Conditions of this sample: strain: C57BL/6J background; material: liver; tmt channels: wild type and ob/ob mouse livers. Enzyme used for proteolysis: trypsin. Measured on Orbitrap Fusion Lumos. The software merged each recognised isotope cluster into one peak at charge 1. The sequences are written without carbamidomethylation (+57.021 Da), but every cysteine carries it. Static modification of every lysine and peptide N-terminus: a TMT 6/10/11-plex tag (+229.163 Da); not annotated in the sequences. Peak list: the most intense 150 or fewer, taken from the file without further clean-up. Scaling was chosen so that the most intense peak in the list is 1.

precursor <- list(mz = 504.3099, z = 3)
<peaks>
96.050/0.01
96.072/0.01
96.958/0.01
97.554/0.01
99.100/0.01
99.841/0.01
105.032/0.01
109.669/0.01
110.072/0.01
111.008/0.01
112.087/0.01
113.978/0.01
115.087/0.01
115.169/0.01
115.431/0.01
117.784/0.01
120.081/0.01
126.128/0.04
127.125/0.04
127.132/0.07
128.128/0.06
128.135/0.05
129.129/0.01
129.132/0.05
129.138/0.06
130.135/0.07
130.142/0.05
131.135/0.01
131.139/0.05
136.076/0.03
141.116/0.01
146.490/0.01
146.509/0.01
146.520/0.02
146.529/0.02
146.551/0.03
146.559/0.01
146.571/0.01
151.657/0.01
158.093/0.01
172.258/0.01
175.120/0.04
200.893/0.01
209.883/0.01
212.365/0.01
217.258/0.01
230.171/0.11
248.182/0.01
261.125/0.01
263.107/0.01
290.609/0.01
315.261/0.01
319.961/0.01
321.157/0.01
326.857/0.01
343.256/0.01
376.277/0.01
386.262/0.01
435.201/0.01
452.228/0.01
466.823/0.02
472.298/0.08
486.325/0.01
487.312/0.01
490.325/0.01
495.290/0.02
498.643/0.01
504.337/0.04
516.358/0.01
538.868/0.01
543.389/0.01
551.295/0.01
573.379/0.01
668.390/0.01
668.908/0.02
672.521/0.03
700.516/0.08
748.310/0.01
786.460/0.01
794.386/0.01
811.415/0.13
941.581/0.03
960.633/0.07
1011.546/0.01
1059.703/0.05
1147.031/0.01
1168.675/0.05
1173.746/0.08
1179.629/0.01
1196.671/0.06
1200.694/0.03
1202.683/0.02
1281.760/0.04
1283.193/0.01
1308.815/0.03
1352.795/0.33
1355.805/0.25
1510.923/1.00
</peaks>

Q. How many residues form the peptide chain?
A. Number of residues: 8.

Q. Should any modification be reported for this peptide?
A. No modifications to list.

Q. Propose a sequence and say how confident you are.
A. LKPYVNYR (99%)

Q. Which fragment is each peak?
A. immonium R-NH3 112.087; reporter 126.128; reporter 127.125; reporter 127.132; reporter 128.128; reporter 128.135; reporter 129.129; reporter 129.132; reporter 129.138; reporter 130.135; reporter 130.142; reporter 131.135; reporter 131.139; immonium Y 136.076; y1-NH3+ 158.093; y1+ 175.120; tag ion 230.171; a1+ 315.261; y2-NH3+ 321.157; b1+ 343.256; y3-NH3+ 435.201; y3+ 452.228; y4+ 551.295; b7++ 668.908; a2+ 672.521; b2+ 700.516; y6-NH3+ 794.386; y6+ 811.415; b4+ 960.633; b5+ 1059.703; y7+ 1168.675; b6+ 1173.746; prec+ 1510.923